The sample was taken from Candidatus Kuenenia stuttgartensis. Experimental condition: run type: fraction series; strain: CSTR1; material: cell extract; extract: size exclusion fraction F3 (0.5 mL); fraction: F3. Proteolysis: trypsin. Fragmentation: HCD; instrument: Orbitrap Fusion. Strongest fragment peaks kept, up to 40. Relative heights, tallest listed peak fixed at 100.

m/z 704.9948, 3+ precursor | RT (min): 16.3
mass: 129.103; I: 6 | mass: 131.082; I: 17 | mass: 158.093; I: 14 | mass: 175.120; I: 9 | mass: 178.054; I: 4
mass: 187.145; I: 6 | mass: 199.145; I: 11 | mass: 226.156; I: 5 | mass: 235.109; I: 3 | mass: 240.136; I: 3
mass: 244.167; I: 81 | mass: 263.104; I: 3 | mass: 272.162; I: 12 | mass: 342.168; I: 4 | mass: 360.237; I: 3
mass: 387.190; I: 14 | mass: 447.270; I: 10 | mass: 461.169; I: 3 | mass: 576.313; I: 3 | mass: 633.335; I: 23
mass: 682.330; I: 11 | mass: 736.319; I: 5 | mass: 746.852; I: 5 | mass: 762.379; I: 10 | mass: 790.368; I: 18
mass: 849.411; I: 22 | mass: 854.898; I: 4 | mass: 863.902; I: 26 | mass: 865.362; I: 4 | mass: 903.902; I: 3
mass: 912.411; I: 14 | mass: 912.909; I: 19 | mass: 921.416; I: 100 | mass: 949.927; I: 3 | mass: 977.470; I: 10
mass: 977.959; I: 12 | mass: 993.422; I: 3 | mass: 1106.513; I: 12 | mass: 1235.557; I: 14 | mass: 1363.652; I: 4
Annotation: 175.120: y1 +R, 360.237: y3 +GK, 447.270: y4 +S, 576.313: y5 +E, 633.335: y6 +G, 762.379: y7 +E, 849.411: y8 +S, 977.470: y9 +Q, 1106.513: y10 +E, 1235.557: y11 +E, 1363.652: y12 +K, 682.330: y12++, 746.852: y13++ +E, 790.368: y14++ +S, 863.902: y15++ +F, 921.416: y16++ +D, 977.959: y17++ +I, 272.162: b2 +(cam)-TI, 387.190: b3 +D, 158.093: y1-NH3, 854.898: y15-H2O++, 912.411: y16-H2O++, 912.909: y16-NH3++, 131.082: a1, 244.167: a2, 235.109: internal FS, 263.104: internal DF
Peptide matches:
1) (cam)-TIDFSEKEEQSEGESGKR 0.85
Calculated mass: 2111.9607 Da | Precursor mass error: +0.9 ppm | Explained intensity: 89% | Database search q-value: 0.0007 | Protein: 4Fe-4S ferredoxin (KsCSTR_40350, Q1Q7P0) | Location: 9-26 | Order not fixed by the main ion series: G16-K17